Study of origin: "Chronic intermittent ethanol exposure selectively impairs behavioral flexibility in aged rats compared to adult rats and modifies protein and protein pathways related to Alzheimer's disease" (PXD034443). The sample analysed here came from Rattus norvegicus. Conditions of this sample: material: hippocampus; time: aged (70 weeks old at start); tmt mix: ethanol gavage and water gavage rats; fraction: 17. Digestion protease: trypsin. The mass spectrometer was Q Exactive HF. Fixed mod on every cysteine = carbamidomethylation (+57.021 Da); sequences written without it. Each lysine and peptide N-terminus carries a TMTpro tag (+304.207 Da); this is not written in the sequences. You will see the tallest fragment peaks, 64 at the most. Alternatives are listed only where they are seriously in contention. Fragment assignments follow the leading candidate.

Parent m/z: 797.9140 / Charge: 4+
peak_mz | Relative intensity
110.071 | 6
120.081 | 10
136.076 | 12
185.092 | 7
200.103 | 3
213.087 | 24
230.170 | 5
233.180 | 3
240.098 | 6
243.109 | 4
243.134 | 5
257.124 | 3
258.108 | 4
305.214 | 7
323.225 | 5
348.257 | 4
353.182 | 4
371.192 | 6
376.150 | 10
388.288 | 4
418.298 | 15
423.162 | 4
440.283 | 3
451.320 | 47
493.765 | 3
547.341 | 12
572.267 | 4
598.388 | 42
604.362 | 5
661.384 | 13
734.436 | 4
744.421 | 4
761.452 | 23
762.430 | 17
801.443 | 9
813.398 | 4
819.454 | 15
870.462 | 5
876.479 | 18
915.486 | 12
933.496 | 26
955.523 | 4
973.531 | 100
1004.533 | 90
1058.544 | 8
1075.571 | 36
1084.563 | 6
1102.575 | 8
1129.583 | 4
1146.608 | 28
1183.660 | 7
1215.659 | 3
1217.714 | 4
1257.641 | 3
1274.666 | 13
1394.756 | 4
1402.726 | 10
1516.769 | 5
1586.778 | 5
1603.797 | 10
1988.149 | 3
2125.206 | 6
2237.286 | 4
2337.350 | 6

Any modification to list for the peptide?
No modification to report.

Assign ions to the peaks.
451.32 -> y1 +K, 598.39 -> y2 +F, 761.45 -> y3 +Y, 876.48 -> y4 +D, 973.53 -> y5 +P, 1102.58 -> y6 +E, 1215.66 -> y7 +L, 418.30 -> b1 +I, 547.34 -> b2 +E, 604.36 -> b3 +G, 661.38 -> b4 +G, 762.43 -> b5 +T, 819.45 -> b6 +G, 933.50 -> b7 +N, 1004.53 -> b8 +A, 1075.57 -> b9 +A, 1146.61 -> b10 +A, 1274.67 -> b11 +Q, 1402.73 -> b12 +Q, 1516.77 -> b13 +N, 1603.80 -> b14 +S, 955.52 -> y5-H2O, 1084.56 -> y6-H2O, 744.42 -> b5-H2O, 801.44 -> b6-H2O, 915.49 -> b7-H2O, 1058.54 -> b9-NH3, 1129.58 -> b10-NH3, 1257.64 -> b11-NH3, 1586.78 -> b14-NH3, 734.44 -> a5, 185.09 -> PD-CO internal, 200.10 -> AQ internal, 213.09 -> PD internal, 240.10 -> EQ-H2O internal, 243.11 -> QN internal, 243.13 -> LE internal, 257.12 -> QQ internal, 258.11 -> EQ internal, 353.18 -> LEQ-H2O internal, 371.19 -> LEQ internal, 376.15 -> PDY internal, 120.08 -> F immonium, 136.08 -> Y immonium, 305.21 -> cleaved tag

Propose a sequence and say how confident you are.
IEGGTGNAAAQQNSLEQLEPDYFK
Confidence in the match: near certain

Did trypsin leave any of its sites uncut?
Zero missed sites.